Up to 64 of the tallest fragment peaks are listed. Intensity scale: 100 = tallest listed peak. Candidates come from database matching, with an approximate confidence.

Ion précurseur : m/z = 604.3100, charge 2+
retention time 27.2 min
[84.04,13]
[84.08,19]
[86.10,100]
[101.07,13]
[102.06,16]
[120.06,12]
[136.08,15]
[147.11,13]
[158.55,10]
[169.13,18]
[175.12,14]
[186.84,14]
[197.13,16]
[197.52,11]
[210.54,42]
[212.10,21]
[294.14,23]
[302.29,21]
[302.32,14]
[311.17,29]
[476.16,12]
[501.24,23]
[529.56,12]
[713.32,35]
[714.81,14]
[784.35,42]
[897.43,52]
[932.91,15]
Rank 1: NPVIAPDYYR, probability 0.99
PTMs: none
Mass error: +1.8 ppm
Bonds covered: 6 of 9
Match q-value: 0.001
Residues whose order the peaks leave open: N1-P2, P6-D7
Explained peaks:
Imm-L/I	86.10
y7	897.43
y6	784.35
y5	713.32
b3	311.17
y3	501.24
b3-NH3	294.14
b2	212.10
internal PV-CO	169.13
internal PV	197.13
Imm-Y	136.08
y1	175.12

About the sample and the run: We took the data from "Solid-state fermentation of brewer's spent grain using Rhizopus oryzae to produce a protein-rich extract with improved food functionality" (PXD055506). The study's record names Hordeum vulgare and Rhizopus arrhizus. The sample: treatment: solid-state fermentation with Rhizopus oryzae; material: brewer's spent grain. Proteins were proteolysed with trypsin. Instrument: Q Exactive HF (fragmentation by HCD).